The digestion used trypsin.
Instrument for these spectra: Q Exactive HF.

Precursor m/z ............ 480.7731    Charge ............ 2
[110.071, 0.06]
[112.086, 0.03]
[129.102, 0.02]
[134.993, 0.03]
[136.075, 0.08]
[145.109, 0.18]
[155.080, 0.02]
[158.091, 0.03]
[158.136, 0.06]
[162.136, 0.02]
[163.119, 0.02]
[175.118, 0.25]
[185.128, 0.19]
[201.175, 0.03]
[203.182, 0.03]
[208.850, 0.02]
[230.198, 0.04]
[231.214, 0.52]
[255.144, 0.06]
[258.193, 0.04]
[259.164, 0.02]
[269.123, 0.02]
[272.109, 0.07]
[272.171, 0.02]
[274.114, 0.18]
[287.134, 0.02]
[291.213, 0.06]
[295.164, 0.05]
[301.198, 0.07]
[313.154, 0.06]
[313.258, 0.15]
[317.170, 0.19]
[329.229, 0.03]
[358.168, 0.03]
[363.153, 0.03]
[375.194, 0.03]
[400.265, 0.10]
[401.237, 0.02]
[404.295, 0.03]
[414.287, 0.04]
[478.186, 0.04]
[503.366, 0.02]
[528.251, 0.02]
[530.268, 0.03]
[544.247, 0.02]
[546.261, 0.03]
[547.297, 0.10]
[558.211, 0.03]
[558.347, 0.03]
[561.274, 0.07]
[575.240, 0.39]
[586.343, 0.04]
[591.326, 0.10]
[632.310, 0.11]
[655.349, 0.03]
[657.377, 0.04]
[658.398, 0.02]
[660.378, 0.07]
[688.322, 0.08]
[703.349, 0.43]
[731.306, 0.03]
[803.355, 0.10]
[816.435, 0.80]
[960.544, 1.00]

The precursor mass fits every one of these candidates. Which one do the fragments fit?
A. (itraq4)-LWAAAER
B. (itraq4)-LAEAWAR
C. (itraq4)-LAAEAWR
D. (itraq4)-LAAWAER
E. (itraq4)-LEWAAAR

Selected: D, (itraq4)-LAAWAER.

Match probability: 0.99
Fragment annotation: {"R-NH3 immonium": 112.086, "intact tag": 145.109, "y1-NH3": 158.091, "y1": 175.118, "a1": 230.198, "b1": 258.193, "y2-NH3": 287.134, "b2": 329.229, "y3-NH3": 358.168, "y3": 375.194, "b3": 400.265, "y4-NH3": 544.247, "a4": 558.347, "y4": 561.274, "b4": 586.343, "y5": 632.310, "b5": 657.377, "y6": 703.349}